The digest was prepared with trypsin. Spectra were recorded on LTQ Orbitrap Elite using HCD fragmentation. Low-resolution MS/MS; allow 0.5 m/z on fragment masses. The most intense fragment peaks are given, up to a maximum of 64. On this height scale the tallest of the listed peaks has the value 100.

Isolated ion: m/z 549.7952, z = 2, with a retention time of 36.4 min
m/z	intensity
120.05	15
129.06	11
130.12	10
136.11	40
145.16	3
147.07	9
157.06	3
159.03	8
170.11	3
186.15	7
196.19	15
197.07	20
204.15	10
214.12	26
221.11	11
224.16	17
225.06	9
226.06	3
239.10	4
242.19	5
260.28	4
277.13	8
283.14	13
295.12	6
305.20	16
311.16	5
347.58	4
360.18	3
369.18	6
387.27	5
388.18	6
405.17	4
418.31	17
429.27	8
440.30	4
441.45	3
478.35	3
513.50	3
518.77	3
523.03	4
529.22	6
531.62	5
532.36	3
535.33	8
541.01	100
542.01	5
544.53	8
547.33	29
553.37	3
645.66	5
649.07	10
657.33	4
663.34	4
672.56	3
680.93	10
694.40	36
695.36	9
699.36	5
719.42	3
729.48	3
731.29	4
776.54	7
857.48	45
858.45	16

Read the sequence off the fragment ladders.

The precursor ion at m/z 549.7952 carries charge 2+, so its neutral mass is 1097.576 Da.

y series, reading in from the C-terminus, initial value water plus a proton (19.018):
y1 147.07: +128.05 = K/Q
y2 204.15: +57.08 = G
y3 305.20: +101.05 = T
y4 418.31: +113.11 = L/I
y5 547.33: +129.02 = E
y6 694.40: +147.07 = F
y7 857.48: +163.08 = Y
The last y ion falls 241.10 short of MH+, which corresponds to a gap, perhaps K/Q + L/I

Start at 1.007 (a proton) and follow the b series from the N-terminus:
b2 242.19: +241.18 = a gap, perhaps K/Q + L/I
b3 405.17: +162.98 = Y

These steps get as far as <gap 241.18>YFELTG(K/Q), leaving the gaps open. L is written for L/I.

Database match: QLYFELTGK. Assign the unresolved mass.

QL accounts for the 241.18 gap (calc. 241.143).
Peptide mass: 1097.576 Da (calculated).

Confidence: high, 99%
What each peak is: immonium F 120.05, y1-H2O 129.06, immonium Y 136.11, y1 147.07, y2-H2O 186.15, y2 204.15, a2 214.12, b2-H2O 224.16, b2 242.19, y3 305.20, b3-H2O 387.27, b3-NH3 388.18, b3 405.17, y4 418.31, y7 2+ 429.27, y5-H2O 529.22, b4-NH3 535.33, precursor-H2O 2+ 541.01, y5 547.33, b5-H2O 663.34, y6 694.40, y6 M+1 695.36, y7 857.48, y7 M+1 858.45